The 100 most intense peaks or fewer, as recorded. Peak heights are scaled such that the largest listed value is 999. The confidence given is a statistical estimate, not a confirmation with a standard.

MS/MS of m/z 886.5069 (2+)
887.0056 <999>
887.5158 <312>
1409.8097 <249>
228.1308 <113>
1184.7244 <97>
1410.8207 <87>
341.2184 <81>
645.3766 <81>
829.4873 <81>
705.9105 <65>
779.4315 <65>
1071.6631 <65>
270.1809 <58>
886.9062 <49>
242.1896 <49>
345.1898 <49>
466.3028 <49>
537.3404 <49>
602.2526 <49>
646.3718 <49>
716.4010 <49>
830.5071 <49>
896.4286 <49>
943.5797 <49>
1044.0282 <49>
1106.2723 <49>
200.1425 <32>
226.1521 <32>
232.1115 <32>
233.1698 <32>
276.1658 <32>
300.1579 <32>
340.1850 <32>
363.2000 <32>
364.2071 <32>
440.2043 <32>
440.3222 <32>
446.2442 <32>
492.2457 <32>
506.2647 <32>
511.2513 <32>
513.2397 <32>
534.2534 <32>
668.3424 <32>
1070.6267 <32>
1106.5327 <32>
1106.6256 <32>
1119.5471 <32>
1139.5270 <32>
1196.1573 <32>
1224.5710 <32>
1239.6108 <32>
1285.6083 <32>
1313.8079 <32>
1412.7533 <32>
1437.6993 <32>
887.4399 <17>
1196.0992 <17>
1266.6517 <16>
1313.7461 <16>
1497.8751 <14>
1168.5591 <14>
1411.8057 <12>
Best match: SKFPELQIIAGNVVTR, 0.90
Elemental formula: C80H134N22O23; Precursor error: +0.0 ppm; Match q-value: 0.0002; Measured neutral mass: 1770.999 Da; Order not fixed by the main ion series: S1-F3, P4-L6, Q7-I8, A10-V14, T15-R16
Interpreted peaks:
| m/z | ion |
|---|---|
| 276.1658 | y(2) |
| 340.1850 | internal-PEL |
| 345.1898 | b(3)-18 |
| 363.2000 | b(3) |
| 716.4010 | y(7) |
| 829.4873 | y(8) |
| 1070.6267 | y(10) |
| 1409.8097 | y(13) |
| 1410.8207 | y(13) isotope |

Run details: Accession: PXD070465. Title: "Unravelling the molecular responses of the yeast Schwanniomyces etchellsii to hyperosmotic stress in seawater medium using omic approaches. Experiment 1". Sample details: organism: Schwanniomyces etchellsii; strain: CECT 11406; material: yeast cells. Proteins were subjected to digestion with trypsin. Instrument used: TripleTOF 6600+.